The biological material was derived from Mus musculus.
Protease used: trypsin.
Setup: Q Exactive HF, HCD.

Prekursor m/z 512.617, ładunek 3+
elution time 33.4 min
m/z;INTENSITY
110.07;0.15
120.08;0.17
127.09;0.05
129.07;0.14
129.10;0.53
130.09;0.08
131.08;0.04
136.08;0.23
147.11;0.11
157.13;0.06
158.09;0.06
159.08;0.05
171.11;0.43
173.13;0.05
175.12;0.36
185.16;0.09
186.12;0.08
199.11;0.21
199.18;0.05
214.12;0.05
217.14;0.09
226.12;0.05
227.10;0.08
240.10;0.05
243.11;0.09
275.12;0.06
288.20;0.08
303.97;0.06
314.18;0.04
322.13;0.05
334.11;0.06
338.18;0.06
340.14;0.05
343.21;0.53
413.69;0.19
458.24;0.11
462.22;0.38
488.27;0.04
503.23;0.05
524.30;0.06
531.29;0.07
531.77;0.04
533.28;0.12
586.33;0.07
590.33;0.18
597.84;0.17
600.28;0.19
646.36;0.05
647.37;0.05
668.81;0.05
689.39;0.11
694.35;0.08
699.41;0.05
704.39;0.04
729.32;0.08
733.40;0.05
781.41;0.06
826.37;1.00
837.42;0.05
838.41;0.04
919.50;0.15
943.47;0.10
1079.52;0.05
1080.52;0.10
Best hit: GANVFKGYLKDPAR (confidence 0.99)
PTMs: none
Calculated monoisotopic mass: 1534.8256 Da
Explained intensity: 30%
Bonds covered: 10 of 13
Protein match: Long-chain-fatty-acid--CoA ligase 1 (Acsl1, P41216)
Protein's organism: Mus musculus
Identified fragments:
mz,ion
343.21,y3
175.12,y1
136.08,immonium Y
597.84,y10^2
120.08,immonium F
919.50,y8
129.07,b2
458.24,y4
243.11,b3
586.33,y5
531.29,b10-NH3^2
524.30,y9^2
158.09,y1-NH3
647.37,y11^2
837.42,b8
699.41,y6
704.39,y12^2